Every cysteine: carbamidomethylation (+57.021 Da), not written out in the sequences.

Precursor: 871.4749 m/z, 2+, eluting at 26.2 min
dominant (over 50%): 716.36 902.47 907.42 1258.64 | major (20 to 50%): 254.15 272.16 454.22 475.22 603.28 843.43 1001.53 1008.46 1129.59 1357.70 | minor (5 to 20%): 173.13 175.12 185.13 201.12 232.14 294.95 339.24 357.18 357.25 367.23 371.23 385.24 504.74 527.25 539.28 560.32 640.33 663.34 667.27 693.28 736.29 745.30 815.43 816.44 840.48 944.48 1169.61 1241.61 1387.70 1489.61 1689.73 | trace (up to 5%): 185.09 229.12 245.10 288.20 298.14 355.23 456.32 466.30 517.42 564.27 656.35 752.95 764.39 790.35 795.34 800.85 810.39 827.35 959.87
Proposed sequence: LASIVEQVSVLQNQ[+0.9840]GR (0.65); or LASIVEQVSVLQN[+0.9840]QGR (0.35)
Positional isomers that this scan does not fully resolve.
Organism: Homo sapiens
Labelled peaks for the first candidate: SI-CO internal 173.13; y1 175.12; b2 185.13; SI internal 201.12; VE internal 229.12; y2 232.14; b3-H2O 254.15; b3 272.16; a4 357.25; b4-H2O 367.23; ASIV internal 371.23; b4 385.24; b5-H2O 466.30; y4 475.22; y5 603.28; y6 716.36; y7 815.43; b8 840.48; y8 902.47; y9 1001.53; y10 1129.59; y11-NH3 1241.61; y11 1258.64; y12 1357.70

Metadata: The sample comes from Homo sapiens. Protein amino groups acetylated, ubiquitin removed by USP2 catalytic core, freed lysine amines chemically tagged; ubiquitinated peptides isolated by COFRADIC fractionation; LC-MS/MS on Q Exactive. Conditions of this sample: run type: fraction series; strain: Jurkat; material: cell lysate; extract: ubiquitinated peptides (COFRADIC enrichment); method: Q Exactive. Protein cleavage by trypsin. The data were collected using HCD fragmentation.